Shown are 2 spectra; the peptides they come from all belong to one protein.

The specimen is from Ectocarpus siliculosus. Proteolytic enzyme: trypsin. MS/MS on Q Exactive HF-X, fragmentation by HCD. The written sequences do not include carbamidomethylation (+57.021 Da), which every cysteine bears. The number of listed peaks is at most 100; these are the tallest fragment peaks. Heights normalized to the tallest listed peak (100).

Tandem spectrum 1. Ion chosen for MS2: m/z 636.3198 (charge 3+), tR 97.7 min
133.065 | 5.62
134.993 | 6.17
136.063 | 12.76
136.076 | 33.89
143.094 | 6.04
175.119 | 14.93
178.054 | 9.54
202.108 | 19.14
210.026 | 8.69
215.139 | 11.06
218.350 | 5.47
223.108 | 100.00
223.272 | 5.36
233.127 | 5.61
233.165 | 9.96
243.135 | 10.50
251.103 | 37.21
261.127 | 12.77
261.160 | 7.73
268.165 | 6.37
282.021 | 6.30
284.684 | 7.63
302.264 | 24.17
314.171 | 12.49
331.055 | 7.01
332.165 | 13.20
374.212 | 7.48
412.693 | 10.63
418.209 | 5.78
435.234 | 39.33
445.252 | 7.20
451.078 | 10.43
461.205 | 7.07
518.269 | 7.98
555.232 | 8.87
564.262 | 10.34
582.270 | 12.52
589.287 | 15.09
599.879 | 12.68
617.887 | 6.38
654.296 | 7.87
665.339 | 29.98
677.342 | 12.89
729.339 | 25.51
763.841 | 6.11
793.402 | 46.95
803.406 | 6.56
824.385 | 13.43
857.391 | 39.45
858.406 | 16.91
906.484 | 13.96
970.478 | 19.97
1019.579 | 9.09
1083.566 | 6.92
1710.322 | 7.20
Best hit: SYLEALM(ox)LLQFM(ox)PYR (99%)
Fragment assignments: y1 (175.119), y3 (435.234), y4 (582.270), y5 (729.339), y6 (857.391), y7 (970.478), y8 (1083.566), b2 (251.103), b5 (564.262), b6 (677.342), b7 (824.385), y3-NH3 (418.209), y4-CH4SO (518.269), y5-CH4SO (665.339), y6-CH4SO (793.402), y7-CH4SO (906.484), a2 (223.108), internal LE-CO (215.139), internal LE (243.135), internal LM(ox) (261.127), internal LEA (314.171), internal ALM(ox) (332.165), internal LM(ox)L (374.212), internal EALM(ox) (461.205), Y immonium (136.076)

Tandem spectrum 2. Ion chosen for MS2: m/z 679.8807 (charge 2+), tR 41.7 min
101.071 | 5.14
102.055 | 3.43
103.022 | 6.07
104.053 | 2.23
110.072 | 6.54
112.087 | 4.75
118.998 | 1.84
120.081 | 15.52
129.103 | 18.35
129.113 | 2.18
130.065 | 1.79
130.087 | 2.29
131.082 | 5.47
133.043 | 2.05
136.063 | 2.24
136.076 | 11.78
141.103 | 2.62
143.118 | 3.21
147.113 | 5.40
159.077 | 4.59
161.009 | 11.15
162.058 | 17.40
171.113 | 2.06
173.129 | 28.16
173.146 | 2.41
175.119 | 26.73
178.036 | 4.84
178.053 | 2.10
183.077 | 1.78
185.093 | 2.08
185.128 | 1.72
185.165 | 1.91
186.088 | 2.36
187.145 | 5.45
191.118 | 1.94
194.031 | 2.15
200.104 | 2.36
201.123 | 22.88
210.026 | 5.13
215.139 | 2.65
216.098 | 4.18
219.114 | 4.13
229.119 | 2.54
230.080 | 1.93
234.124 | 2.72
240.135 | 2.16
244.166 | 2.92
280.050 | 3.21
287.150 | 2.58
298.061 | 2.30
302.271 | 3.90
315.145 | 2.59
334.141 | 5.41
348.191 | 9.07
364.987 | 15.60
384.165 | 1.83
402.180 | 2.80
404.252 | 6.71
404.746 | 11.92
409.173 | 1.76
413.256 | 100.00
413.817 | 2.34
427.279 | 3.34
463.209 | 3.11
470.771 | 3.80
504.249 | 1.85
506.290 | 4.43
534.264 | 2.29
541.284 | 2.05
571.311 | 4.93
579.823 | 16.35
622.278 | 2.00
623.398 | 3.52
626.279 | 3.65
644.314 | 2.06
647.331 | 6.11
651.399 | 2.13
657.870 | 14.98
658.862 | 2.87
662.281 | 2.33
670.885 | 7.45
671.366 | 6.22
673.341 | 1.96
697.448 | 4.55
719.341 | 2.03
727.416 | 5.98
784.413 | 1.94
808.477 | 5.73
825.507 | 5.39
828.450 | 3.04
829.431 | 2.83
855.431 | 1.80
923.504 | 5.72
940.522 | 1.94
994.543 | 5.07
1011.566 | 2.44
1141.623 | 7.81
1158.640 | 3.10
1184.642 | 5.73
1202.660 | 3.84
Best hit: TVFADQGPVLRR (99%)
Fragment assignments: y1 (175.119), y6 (697.448), y7 (825.507), y7²⁺ (413.256), y8²⁺ (470.771), y9 (1011.566), y9²⁺ (506.290), y10 (1158.640), y10²⁺ (579.823), b2 (201.123), b3 (348.191), b7 (719.341), b11 (1184.642), y3-NH3 (427.279), y5-NH3 (623.398), y7-NH3 (808.477), y7-NH3²⁺ (404.746), y8-NH3 (923.504), y9-NH3 (994.543), y10-NH3 (1141.623), y10-NH3²⁺ (571.311), a2 (173.129), precursor-H2O²⁺ (670.885), precursor-NH3²⁺ (671.366), internal QG (186.088), internal FA-CO (191.118), internal FA (219.114), internal FAD (334.141), Q immonium (101.071), R-NH3 immonium (112.087), F immonium (120.081), R immonium (129.113)

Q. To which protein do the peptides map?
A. Large ribosomal subunit protein uL22c (rpl22, D1J747).

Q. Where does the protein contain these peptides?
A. SYLEALMLLQFMPYR (32-46), TVFADQGPVLRR (77-88).

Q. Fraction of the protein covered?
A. 27 of its 115 residues (23%).